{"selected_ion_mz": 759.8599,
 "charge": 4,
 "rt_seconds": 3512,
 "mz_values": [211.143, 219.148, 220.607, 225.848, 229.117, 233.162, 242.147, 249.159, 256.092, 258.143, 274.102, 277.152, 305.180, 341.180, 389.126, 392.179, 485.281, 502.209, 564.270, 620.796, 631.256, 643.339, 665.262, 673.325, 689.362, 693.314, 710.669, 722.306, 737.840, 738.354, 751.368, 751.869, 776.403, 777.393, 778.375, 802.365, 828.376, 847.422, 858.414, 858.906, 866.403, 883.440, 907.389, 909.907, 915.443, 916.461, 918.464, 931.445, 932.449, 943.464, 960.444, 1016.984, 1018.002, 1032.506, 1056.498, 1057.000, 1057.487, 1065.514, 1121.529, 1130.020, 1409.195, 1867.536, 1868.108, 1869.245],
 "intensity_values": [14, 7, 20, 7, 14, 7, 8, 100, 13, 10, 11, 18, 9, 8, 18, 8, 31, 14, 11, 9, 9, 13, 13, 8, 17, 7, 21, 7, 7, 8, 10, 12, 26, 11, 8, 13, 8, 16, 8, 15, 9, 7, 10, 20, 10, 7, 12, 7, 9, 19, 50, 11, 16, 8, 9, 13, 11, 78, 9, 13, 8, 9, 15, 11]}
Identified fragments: 564.27 = y4, 693.31 = y5, 673.33 = y10++, 737.84 = y11++, 802.37 = y12++, 866.40 = y13++, 909.91 = y14++, 960.44 = y15++, 1016.98 = y16++, 1065.51 = y17++, 710.67 = y17+++, 1130.02 = y18++, 277.15 = b2, 392.18 = b3, 665.26 = b6, 778.38 = b7, 907.39 = b8, 258.14 = y2-NH3, 1056.50 = y17-H2O++, 1057.00 = y17-NH3++, 1121.53 = y18-NH3++, 249.16 = a2, 211.14 = internal-PI, 229.12 = internal-ID, 256.09 = internal-DSA-H2O, 274.10 = internal-DSA, 389.13 = internal-DSAD
Interpretation: YIDSADLEPITSQEEPVRYHEAW(diox)QK 0.85
Chemical formula: C134H198N34O47
Intensity explained: 55%
Bond coverage: 14 of 24
Protein: CTP synthase 1 (CTPS1, P17812)
Protein positions: 336-360
Protein's organism: Homo sapiens
Neutral mass: 3035.410 Da
Order not shown by the fragments: Y1-I2, S4-D6, P16-H20, A22-K25

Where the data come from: Sample species: Homo sapiens. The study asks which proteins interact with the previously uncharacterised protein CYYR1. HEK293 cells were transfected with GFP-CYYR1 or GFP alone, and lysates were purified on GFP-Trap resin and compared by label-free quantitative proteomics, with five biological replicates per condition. The protein sample was treated with trypsin for digestion. Measured on Q Exactive HF-X (HCD).